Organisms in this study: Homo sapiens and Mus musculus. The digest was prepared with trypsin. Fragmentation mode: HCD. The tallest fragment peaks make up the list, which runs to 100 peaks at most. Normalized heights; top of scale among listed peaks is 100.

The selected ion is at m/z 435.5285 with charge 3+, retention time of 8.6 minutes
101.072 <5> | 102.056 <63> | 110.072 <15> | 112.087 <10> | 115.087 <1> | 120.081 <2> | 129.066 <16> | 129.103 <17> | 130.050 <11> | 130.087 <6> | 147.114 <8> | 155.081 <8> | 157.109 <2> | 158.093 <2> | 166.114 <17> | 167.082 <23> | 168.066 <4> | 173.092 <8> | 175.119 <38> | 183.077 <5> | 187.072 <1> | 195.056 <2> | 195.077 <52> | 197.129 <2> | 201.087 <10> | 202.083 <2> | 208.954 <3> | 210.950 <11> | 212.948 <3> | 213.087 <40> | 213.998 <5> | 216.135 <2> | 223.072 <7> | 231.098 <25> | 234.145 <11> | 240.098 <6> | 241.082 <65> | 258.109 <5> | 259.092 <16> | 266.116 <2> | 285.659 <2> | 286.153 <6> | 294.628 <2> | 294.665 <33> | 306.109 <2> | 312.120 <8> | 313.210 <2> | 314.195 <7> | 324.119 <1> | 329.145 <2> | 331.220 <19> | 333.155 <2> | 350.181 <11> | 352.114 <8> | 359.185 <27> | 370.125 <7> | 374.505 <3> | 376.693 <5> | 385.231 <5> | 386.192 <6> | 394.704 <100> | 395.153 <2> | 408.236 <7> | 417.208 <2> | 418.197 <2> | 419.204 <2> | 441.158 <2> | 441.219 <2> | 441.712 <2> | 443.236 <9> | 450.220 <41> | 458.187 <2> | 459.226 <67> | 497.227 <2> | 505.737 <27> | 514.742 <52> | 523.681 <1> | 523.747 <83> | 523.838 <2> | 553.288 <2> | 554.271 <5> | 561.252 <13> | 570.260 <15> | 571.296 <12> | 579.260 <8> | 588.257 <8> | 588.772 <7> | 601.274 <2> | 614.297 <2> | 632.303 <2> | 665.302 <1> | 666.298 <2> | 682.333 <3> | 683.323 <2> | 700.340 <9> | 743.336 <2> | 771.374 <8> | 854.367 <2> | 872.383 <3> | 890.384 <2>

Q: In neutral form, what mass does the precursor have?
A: 1303.564 Da, from (m/z − 1.00728) × 3.

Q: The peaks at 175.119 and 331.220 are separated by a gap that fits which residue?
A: The gap amounts to 156.101; the matching residue is arginine (R) at residue mass 156.101.

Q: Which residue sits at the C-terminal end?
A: Residue: arginine (R).

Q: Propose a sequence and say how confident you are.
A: EEEEAEQERR
Assignment confidence: 0.99

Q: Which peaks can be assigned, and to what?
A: 394.704 -> y6²⁺ | 523.747 -> y8²⁺ | 459.226 -> y7²⁺ | 241.082 -> b2-H2O | 102.056 -> a1 | 514.742 -> y8-H2O²⁺ | 450.220 -> y7-H2O²⁺ | 175.119 -> y1 | 294.665 -> y4²⁺ | 359.185 -> y5²⁺ | 231.098 -> a2 | 331.220 -> y2 | 166.114 -> y2²⁺ | 259.092 -> b2 | 571.296 -> y4-NH3 | 350.181 -> y5-H2O²⁺ | 201.087 -> int EA | 112.087 -> R-NH3 immonium | 700.340 -> y5-NH3 | 443.236 -> y3-NH3 | 579.260 -> y9-H2O²⁺ | 173.092 -> int EA-CO | 771.374 -> y6-NH3 | 314.195 -> y2-NH3 | 370.125 -> b3-H2O | 286.153 -> y4-NH3²⁺ | 240.098 -> int EQ-H2O | 386.192 -> y6-NH3²⁺ | 183.077 -> int EA-H2O | 258.109 -> int EQ | 101.072 -> Q immonium | 458.187 -> int EAEQ | 313.210 -> y2-H2O | 158.093 -> y1-NH3 | 157.109 -> y1-H2O | 285.659 -> y4-H2O²⁺ | 329.145 -> int AEQ